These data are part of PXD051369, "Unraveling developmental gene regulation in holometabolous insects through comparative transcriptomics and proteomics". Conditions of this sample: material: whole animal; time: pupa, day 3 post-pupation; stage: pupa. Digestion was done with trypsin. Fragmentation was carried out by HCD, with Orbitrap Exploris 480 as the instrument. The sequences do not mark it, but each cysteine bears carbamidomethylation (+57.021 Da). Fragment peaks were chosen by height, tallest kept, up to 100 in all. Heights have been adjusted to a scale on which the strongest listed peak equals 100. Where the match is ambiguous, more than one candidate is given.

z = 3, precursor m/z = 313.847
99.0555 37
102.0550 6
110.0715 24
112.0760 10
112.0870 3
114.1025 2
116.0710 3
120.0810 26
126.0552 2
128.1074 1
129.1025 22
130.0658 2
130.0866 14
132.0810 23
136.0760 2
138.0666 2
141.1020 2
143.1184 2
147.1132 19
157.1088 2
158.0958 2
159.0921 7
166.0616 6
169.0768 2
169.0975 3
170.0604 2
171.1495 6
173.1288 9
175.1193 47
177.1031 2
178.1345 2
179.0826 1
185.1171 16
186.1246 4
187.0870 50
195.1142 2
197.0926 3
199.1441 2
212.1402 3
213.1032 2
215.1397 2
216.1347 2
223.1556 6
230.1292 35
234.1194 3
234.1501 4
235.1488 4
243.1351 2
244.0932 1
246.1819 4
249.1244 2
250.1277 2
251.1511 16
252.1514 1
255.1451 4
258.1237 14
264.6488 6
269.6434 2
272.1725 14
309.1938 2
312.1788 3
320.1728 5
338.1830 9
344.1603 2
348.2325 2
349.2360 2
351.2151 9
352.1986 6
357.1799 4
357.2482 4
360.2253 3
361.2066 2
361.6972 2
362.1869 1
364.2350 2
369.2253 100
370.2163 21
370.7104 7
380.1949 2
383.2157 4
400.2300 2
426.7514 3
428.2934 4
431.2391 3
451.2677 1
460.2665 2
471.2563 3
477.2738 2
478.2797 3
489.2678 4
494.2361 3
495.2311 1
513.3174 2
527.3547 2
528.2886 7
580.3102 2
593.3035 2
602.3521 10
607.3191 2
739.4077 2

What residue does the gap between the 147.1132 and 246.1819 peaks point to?
That is a gap of 99.0687, so it matches valine (V) (residue mass 99.0684).

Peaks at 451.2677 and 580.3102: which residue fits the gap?
That is a gap of 129.0425, so it matches glutamate (E) (residue mass 129.0426).

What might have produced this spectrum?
{"SLHLENVK": "99%"}

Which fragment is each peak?
110.0715 is Imm-H; 129.1025 is y1-H2O; 147.1132 is y1; 130.0866 is y1-NH3; 602.3521 is y5; 338.1830 is b3; 173.1288 is a2; 102.0550 is Imm-E; 320.1728 is b3-H2O; 489.2678 is y4; 246.1819 is y2; 360.2253 is y3; 426.7514 is y7²⁺; 471.2563 is y4-H2O; 580.3102 is b5; 361.6972 is y6-NH3²⁺; 739.4077 is y6; 361.2066 is y6-H2O²⁺; 451.2677 is b4

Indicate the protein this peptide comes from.
Cytosolic purine 5'-nucleotidase (A0A8R1WL78), residues 97 to 104 (other genes whose proteins hold it: 4).